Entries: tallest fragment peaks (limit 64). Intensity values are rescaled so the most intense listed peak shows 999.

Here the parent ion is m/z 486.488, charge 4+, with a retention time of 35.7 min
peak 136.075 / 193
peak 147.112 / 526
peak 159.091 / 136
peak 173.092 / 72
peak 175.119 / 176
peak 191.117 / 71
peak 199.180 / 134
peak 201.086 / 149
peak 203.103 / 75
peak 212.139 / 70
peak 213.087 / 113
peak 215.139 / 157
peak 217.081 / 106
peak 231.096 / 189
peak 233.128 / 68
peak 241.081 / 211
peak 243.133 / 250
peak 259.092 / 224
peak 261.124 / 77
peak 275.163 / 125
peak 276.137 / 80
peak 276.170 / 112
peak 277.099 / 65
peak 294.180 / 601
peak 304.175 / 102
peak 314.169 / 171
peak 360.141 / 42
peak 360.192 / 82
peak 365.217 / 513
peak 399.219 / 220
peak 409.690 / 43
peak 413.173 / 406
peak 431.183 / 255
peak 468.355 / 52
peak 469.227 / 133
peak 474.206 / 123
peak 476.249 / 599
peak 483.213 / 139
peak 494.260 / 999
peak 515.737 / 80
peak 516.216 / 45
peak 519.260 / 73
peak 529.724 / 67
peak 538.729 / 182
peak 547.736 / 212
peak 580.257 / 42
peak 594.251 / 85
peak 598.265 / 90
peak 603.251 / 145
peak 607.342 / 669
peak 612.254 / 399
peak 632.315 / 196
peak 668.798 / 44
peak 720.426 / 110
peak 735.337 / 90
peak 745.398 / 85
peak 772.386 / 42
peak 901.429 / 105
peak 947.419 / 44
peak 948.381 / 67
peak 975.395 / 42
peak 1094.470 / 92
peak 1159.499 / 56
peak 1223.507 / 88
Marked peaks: 147.11 y1 +K; 294.18 y2 +F; 365.22 y3 +A; 494.26 y4 +E; 607.34 y5 +I; 304.18 y5++; 720.43 y6 +L; 276.14 b2 +KM(+15.99); 519.26 b4 +KD; 735.34 b6 +TD; 483.21 b8++ +TE; 1094.47 b9 +E; 547.74 b9++; 1223.51 b10 +E; 612.25 b10++; 668.80 b11++ +L; 276.17 y2-H2O; 476.25 y4-H2O; 212.14 b2-CH4SO; 772.39 b7-CH4SO; 409.69 b7-H2O++; 901.43 b8-CH4SO; 947.42 b8-H2O; 474.21 b8-H2O++; 538.73 b9-H2O++; 603.25 b10-H2O++; 173.09 int(EA-CO); 201.09 int(EA); 203.10 int(TE-CO); 213.09 int(TE-H2O); 215.14 int(EL-CO); 217.08 int(DT); 231.10 int(TE); 241.08 int(EE-H2O); 243.13 int(EL); 259.09 int(EE); 314.17 int(IEA); 360.14 int(TEE)
Proposed peptides: {"KM(+15.99)KDTDTEEELIEAFK": "99%"}
Modified residues: oxidation on M2; Calculated monoisotopic mass: 1941.9241 Da; Explained intensity: 72%; Backbone bonds with an ion: 11 of 15; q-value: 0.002; Observed mass: 1941.923 Da; Order not shown by the fragments: K1-M2, K3-D4, T5-D6, T7-E8

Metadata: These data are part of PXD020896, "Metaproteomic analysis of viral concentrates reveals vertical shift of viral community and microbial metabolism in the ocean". Sample conditions: organism: marine metagenome; material: seawater viral concentrate; extract: exoproteins 10 kDa to 0.2 µm, TCA/acetone precipitated. Protein digestion was performed with trypsin. MS2 spectra: HCD, acquired on Q Exactive.